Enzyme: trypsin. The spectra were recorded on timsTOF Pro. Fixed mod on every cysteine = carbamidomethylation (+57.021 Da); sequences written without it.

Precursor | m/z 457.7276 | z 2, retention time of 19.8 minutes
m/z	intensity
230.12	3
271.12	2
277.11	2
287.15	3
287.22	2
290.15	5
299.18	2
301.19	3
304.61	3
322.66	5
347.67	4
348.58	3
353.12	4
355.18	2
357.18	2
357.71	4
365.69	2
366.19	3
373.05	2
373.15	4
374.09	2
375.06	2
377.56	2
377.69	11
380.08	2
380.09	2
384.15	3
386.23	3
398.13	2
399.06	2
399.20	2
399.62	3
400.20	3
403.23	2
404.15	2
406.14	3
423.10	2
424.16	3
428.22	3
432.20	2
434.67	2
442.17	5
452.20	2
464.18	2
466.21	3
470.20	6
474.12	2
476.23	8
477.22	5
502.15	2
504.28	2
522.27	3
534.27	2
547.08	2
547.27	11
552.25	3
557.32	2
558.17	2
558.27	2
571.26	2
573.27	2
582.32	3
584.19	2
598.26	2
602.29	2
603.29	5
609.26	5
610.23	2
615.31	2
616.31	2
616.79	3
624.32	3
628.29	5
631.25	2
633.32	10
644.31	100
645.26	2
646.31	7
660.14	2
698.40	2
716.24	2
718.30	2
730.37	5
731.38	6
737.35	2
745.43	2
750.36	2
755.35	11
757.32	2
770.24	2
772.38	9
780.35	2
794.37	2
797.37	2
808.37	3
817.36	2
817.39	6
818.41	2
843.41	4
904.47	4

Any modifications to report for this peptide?
No reportable modification.

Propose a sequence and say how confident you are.
AAQPAWDR
Match probability: 0.99

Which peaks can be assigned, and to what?
y5 644.31, y6-H2O²⁺ 377.69, y6-NH3 755.35, y4 547.27, y6 772.38, y3 476.23, internal-PAWD 470.20, y5²⁺ 322.66, y2 290.15, internal-AWD 373.15, y7 843.41, internal-PAW 355.18